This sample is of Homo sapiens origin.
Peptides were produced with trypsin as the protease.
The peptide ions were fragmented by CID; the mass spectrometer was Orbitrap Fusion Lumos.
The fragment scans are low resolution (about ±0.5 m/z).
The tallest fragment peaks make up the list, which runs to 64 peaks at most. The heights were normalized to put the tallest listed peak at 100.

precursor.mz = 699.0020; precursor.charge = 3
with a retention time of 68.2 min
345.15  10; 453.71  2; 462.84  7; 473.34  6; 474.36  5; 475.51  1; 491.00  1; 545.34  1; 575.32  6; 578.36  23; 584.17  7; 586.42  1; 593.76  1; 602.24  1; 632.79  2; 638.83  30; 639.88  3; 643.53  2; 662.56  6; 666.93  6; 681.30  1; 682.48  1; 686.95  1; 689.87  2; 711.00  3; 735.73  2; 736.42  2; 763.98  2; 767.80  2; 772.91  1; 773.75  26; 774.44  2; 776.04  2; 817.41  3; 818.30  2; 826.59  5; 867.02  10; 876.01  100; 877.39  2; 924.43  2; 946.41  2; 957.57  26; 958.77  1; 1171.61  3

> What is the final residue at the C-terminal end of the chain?
Y, tyrosine.

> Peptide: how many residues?
Residue count: 16.

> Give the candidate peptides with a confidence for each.
(tmt)-HAQPTC(cam)PGAQLC(cam)TVYY 99%

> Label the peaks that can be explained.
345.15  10 y2; 453.71  2 ?; 462.84  7 b6++; 473.34  6 ?; 474.36  5 ?; 475.51  1 ?; 491.00  1 ?; 545.34  1 ?; 575.32  6 b9++; 578.36  23 ?; 584.17  7 ?; 586.42  1 ?; 593.76  1 ?; 602.24  1 ?; 632.79  2 ?; 638.83  30 b10++ or b15+++; 639.88  3 ?; 643.53  2 ?; 662.56  6 ?; 666.93  6 ?; 681.30  1 ?; 682.48  1 ?; 686.95  1 ?; 689.87  2 ?; 711.00  3 ?; 735.73  2 ?; 736.42  2 ?; 763.98  2 ?; 767.80  2 ?; 772.91  1 ?; 773.75  26 ?; 774.44  2 ?; 776.04  2 b12++; 817.41  3 b13-H2O++; 818.30  2 ?; 826.59  5 b13++; 867.02  10 b14-H2O++; 876.01  100 b14++; 877.39  2 ?; 924.43  2 ?; 946.41  2 y7; 957.57  26 b15++; 958.77  1 ?; 1171.61  3 y10

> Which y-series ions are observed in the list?
y2, y7 and y10.

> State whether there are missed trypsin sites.
Zero missed sites.

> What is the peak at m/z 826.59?
m/z 826.59 corresponds to b13++, i.e. the first 13 residues (HAQPTCPGAQLCT), charge 2+.

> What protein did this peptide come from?
Fatty acid synthase (FASN, P49327), residues 1553 to 1568.